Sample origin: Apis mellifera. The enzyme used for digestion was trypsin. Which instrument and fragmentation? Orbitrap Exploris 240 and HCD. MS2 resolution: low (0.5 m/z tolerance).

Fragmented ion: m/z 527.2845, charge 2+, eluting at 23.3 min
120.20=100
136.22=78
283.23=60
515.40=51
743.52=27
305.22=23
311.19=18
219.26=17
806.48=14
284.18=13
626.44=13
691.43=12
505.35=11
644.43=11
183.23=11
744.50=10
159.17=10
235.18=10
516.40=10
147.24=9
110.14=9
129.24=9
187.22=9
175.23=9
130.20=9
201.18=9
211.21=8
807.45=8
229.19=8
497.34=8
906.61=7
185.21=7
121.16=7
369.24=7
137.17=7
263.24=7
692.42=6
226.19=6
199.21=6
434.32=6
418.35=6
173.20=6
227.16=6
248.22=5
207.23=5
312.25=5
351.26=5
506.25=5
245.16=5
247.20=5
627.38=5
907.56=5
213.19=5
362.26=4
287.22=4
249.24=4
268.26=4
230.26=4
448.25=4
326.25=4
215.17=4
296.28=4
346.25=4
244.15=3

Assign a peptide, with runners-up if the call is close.
FYVEPIGTK (prob. 0.99)

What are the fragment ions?
129.24 [y(1)-18] | 136.22 [immonium Y] | 147.24 [y(1)] | 248.22 [y(2)] | 283.23 [a(2)] | 287.22 [y(3)-18] | 305.22 [y(3)] | 311.19 [b(2)] | 418.35 [y(4)] | 497.34 [y(5)-18] | 515.40 [y(5)] | 516.40 [y(5) 13C] | 626.44 [y(6)-18] | 644.43 [y(6)] | 743.52 [y(7)] | 744.50 [y(7) 13C] | 806.48 [b(7)] | 807.45 [b(7) 13C] | 906.61 [y(8)] | 907.56 [b(8)]

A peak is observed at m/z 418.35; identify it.
The signal at m/z 418.35 corresponds to y(4), namely the last 4 residues (IGTK), charge 1+.